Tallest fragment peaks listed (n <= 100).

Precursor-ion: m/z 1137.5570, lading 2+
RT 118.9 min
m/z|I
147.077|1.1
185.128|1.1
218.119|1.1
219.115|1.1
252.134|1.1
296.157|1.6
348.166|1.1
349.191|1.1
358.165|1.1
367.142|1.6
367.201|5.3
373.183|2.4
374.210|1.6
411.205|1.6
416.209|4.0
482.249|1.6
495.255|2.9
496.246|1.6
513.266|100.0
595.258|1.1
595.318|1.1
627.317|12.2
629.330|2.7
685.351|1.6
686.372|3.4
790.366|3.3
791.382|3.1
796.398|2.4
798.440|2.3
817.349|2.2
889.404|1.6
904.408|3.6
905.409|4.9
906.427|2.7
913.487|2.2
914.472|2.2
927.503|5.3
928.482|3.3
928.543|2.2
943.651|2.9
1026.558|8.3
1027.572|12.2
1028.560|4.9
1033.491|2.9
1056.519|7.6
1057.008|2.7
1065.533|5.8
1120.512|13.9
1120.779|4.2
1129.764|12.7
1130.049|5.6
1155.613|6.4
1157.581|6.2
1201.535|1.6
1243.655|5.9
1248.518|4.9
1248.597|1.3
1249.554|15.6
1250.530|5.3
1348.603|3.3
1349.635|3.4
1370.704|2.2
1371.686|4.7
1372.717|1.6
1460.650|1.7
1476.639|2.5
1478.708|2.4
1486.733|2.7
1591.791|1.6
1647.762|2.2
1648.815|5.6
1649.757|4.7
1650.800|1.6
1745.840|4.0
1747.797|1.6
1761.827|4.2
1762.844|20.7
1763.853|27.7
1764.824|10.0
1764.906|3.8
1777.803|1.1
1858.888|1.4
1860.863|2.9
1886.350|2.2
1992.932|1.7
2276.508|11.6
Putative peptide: ALVSQWLEVESQNYNPPTAQ
Posterior probability: 99%
Formula: C101H152N26O34; Precursor mass error: +1.3 ppm
Assigned peaks:
mz,ion
147.08,y1
185.13,b2
296.16,internal PPT
416.21,y4
495.26,y5-H2O
496.25,y5-NH3
513.27,y5
627.32,y6
790.37,y7
798.44,b7
904.41,y8
927.50,b8
1026.56,b9
1155.61,b10
1370.70,b12
1476.64,y13
1761.83,b15
1858.89,b16

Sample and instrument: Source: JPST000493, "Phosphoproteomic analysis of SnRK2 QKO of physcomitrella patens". The study looks for phosphoproteins that act downstream of SnRK2 protein kinases in abscisic acid (ABA) signalling in the moss Physcomitrella patens. Phosphoproteomes of a SnRK2 quadruple knockout mutant were measured by label-free LC-MS/MS, presumably alongside wild type. Proteins were subjected to digestion with trypsin. Source instrument: TripleTOF 5600.